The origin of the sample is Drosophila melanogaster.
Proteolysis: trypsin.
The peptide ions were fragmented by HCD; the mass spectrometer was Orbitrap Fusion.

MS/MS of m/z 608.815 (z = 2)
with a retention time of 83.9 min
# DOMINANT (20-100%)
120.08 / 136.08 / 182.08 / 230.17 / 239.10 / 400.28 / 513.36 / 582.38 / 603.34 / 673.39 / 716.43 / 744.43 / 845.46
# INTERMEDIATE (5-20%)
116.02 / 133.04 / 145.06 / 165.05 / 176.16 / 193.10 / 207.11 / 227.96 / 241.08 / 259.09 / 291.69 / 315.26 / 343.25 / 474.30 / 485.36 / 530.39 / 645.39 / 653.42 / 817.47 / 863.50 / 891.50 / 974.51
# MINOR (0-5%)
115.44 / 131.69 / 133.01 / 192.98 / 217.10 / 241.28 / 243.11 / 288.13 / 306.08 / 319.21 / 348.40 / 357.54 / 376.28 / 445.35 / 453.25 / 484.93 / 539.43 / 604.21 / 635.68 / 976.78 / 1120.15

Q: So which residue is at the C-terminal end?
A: Tyrosine (Y)

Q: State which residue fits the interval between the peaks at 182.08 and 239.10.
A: Measured gap 57.02 versus residue mass 57.02: a match to glycine (G).

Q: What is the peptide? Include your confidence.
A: [+229.1629]-IGLC[+57.0215]AFSGY
Match probability: 0.99
Could also be: none

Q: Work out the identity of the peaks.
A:
120.08	imm. F
673.39	b4
182.08	y1
136.08	imm. Y
744.43	b5
513.36	b3
716.43	a5
400.28	b2
230.17	tag ion
239.10	y2
343.25	b1
645.39	a4
863.50	a6
133.04	imm. C(cam)
315.26	a1
485.36	a3
891.50	b6
145.06	internal SG

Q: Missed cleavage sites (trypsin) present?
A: No missed sites.

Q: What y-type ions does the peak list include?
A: y1 and y2.